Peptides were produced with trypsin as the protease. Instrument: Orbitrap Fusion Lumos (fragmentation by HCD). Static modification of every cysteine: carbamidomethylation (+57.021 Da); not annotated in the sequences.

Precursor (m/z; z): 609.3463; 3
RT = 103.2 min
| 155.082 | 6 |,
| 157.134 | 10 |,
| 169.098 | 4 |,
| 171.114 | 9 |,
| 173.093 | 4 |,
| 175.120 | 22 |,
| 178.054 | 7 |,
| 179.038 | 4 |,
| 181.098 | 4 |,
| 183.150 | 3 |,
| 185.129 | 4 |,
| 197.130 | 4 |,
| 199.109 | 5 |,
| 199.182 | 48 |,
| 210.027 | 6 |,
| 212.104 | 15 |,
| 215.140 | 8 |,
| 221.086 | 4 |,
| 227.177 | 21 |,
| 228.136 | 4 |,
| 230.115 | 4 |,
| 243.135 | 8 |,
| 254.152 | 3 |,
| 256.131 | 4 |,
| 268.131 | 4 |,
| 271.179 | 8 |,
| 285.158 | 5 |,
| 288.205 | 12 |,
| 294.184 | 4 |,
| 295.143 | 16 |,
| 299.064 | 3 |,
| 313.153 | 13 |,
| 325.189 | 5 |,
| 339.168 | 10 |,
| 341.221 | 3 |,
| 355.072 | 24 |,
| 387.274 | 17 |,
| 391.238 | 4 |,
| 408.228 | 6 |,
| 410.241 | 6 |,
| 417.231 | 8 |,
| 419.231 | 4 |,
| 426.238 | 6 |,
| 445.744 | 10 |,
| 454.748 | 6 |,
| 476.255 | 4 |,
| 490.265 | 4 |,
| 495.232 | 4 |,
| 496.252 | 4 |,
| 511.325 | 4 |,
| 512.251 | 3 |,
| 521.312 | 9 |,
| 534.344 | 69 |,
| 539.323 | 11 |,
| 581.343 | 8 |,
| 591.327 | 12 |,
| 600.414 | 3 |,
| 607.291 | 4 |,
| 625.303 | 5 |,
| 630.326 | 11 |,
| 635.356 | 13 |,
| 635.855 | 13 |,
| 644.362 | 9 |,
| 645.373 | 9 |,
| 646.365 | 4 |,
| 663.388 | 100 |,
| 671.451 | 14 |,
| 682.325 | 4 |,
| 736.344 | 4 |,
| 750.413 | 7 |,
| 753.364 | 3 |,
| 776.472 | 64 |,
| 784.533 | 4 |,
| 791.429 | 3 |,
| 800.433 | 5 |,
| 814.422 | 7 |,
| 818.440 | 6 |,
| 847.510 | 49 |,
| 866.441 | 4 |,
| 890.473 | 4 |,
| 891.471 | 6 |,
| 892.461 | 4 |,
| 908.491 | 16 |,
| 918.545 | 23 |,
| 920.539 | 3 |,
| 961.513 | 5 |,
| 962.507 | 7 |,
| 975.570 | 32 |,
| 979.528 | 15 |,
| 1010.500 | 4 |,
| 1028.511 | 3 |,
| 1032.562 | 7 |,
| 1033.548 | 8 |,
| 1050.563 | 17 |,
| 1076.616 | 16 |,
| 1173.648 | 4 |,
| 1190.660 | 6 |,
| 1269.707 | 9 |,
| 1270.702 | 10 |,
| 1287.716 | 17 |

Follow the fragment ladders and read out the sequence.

The precursor m/z of 609.3463 at charge 3+ translates to a neutral mass of 1825.017 Da.

The y series goes from the C-terminus, and its starting value is water plus a proton (19.018):
y1 175.120: +156.102 = R
y2 288.205: +113.085 = L/I
y3 387.274: +99.069 = V
y4 534.344: +147.070 = F
y5 663.388: +129.044 = E
y6 776.472: +113.084 = L/I
y7 847.510: +71.038 = A
y8 918.545: +71.035 = A
y9 975.570: +57.025 = G
y10 1076.616: +101.046 = T
y11 1190.660: +114.044 = N
y12 1287.716: +97.056 = P
From the final y ion to the full peptide (MH+): 538.31 = residues left unassigned

b ladder, starting at 1.007 for a proton, read from the N-terminus:
b2 227.177: +226.170 = a mass that would fit L/I + L/I
b? 341.221: +114.044 = a mass that would fit N, or G + G
b? 539.323: +198.102 = a gap (could be P + T, in either order)
b? 750.413: +211.090 = a gap (could be N + P, in either order)
b? 908.491: +158.078 = a gap (could be A + S, or G + T, in either order)
b? 979.528: +71.037 = A
b? 1050.563: +71.035 = A

Putting the steps together: (226.170 Da)(114.044 Da)(198.102 Da)PNTGAALEFVLR. This is not a full sequence. Each L may be isoleucine.

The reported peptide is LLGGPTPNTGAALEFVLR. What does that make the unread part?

- LL: calculated 226.168, observed 226.170
- GG: calculated 114.043, observed 114.044
- PT: calculated 198.100, observed 198.102
Calculated mass 1825.010 Da; observed 1825.017 Da.

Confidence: high
Annotated peaks: 663.388 y5 | 534.344 y4 | 776.472 y6 | 847.510 y7 | 199.182 a2 | 975.570 y9 | 918.545 y8 | 175.120 y1 | 227.177 b2 | 1287.716 y12 | 387.274 y3 | 1050.563 b12 | 1076.616 y10 | 295.143 internal-TPN-H2O | 908.491 b10 | 212.104 internal-PN | 979.528 b11 | 635.855 y12-H2O²⁺ 13C | 313.153 internal-TPN | 635.356 y12-H2O²⁺ | 288.205 y2 | 539.323 b6 | 1270.702 y12-H2O 13C | 157.134 internal-AL-CO | 171.114 internal-LG | 1269.707 y12-H2O | 644.362 y12²⁺ | 521.312 b6-H2O | 645.373 y5-H2O | 1033.548 b12-NH3 | 243.135 internal-LE | 271.179 y2-NH3 | 215.140 internal-LE-CO | 962.507 b11-NH3 | 750.413 b8 | 1032.562 b12-H2O | 155.082 internal-GP | 1190.660 y11 | 891.471 b10-NH3 | 961.513 b11-H2O | 325.189 internal-LGGP | 800.433 y16²⁺ | 199.109 internal-PT | 185.129 internal-AL | 228.136 internal-LGG | 646.365 y5-NH3 | 890.473 b10-H2O | 181.098 internal-PT-H2O | 511.325 a6 | 256.131 internal-GPT | 230.115 internal-TGA | 512.251 internal-PNTGAA | 341.221 b4 | 791.429 y16-H2O²⁺